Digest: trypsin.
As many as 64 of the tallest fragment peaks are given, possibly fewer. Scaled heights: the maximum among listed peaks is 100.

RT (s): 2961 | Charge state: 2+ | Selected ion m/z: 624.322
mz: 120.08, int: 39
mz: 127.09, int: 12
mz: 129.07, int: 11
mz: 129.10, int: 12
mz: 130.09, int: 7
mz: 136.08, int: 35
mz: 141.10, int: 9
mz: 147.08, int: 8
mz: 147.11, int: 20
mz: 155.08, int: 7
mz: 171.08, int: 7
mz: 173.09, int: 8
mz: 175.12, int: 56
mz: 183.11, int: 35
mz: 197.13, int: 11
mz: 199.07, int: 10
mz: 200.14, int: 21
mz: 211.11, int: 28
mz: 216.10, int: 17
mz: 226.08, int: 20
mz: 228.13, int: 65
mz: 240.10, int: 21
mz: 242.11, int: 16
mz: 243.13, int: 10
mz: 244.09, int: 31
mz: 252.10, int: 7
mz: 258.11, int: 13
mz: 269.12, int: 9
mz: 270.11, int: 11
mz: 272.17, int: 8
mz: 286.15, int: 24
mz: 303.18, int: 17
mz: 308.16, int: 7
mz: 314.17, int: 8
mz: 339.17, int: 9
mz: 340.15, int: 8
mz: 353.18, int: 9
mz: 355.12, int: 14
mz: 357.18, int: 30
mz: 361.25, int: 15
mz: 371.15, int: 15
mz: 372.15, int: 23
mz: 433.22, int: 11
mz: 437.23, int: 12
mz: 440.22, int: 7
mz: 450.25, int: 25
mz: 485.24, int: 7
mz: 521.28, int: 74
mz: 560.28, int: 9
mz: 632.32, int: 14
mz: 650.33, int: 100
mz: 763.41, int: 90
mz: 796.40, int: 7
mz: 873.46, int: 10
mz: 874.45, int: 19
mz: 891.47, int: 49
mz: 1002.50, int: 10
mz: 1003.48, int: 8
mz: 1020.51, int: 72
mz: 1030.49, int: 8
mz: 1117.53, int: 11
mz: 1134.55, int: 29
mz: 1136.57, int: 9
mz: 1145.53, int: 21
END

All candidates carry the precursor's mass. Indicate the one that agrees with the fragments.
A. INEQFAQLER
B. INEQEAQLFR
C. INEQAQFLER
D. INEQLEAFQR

Choose D, INEQLEAFQR. Ion matches (b and y): 9 for A, 8 for B, 8 for C and 12 for D.

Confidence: near certain
Identified fragments:
y5 650.33
y6 763.41
y4 521.28
y8 1020.51
b2 228.13
y1 175.12
y7 891.47
imm. F 120.08
int. NE 244.09
b3 357.18
y9 1134.55
b2-NH3 211.11
y3 450.25
y2-NH3 286.15
int. NEQ 372.15
a2 200.14
int. EQ-H2O 240.10
int. NE-H2O 226.08
y7-NH3 874.45
y2 303.18
int. NE-CO 216.10
y5-H2O 632.32
int. EQ 258.11
y7-H2O^2 437.23
y3-NH3 433.22
y9-NH3 1117.53
y8-H2O 1002.50
y7-H2O 873.46
int. LE 243.13
b3-H2O 339.17
y8-NH3 1003.48
b3-NH3 340.15
int. LEA 314.17
b4 485.24